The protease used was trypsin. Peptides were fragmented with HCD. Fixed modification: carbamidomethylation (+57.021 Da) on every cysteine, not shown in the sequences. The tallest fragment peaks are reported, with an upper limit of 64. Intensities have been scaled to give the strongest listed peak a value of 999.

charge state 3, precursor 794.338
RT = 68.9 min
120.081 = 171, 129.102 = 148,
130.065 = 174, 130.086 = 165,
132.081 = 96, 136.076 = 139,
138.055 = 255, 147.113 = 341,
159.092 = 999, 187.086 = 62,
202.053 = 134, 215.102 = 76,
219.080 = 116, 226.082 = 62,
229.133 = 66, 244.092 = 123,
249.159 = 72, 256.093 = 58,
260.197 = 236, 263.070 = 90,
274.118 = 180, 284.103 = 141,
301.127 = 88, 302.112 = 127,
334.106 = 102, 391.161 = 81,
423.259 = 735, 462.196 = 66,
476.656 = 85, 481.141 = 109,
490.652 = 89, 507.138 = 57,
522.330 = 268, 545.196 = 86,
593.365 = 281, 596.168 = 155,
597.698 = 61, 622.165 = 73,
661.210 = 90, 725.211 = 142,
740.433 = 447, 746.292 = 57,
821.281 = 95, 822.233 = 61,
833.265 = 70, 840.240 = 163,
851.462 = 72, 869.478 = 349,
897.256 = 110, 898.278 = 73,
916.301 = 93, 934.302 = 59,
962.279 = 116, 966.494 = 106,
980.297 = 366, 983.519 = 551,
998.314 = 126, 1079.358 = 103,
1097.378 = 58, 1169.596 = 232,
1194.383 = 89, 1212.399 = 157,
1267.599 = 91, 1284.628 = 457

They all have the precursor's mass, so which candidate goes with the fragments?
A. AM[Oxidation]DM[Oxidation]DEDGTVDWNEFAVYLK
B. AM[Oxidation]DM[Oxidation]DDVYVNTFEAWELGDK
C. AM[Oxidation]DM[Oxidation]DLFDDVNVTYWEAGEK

Best fit: A
Count the b and y ions that match: 20 for A, 5 for B and 5 for C.

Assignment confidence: secure
Assignments: 120.08: F immonium, 129.10: y1-H2O, 130.09: y1-NH3, 136.08: Y immonium, 147.11: y1, 159.09: W immonium, 215.10: internal VD, 219.08: b2, 226.08: internal NE-H2O, 244.09: internal NE, 260.20: y2, 263.07: internal M[Oxidation]D, 274.12: internal DW-CO, 301.13: internal WN, 302.11: internal DW, 334.11: b3, 391.16: internal NEF, 423.26: y3, 462.20: internal NEFA, 481.14: b4, 507.14: internal DM[Oxidation]DE, 522.33: y4, 545.20: internal DWNE, 593.37: y5, 596.17: b5, 661.21: b6-CH4SO, 725.21: b6, 740.43: y6, 822.23: b7-H2O, 833.27: b8-CH4SO, 840.24: b7, 851.46: y7-H2O, 869.48: y7, 897.26: b8, 934.30: b9-CH4SO, 966.49: y8-NH3, 980.30: b9-H2O, 983.52: y8, 998.31: b9, 1079.36: b10-H2O, 1097.38: b10, 1169.60: y9, 1194.38: b11-H2O, 1212.40: b11, 1267.60: y10-NH3, 1284.63: y10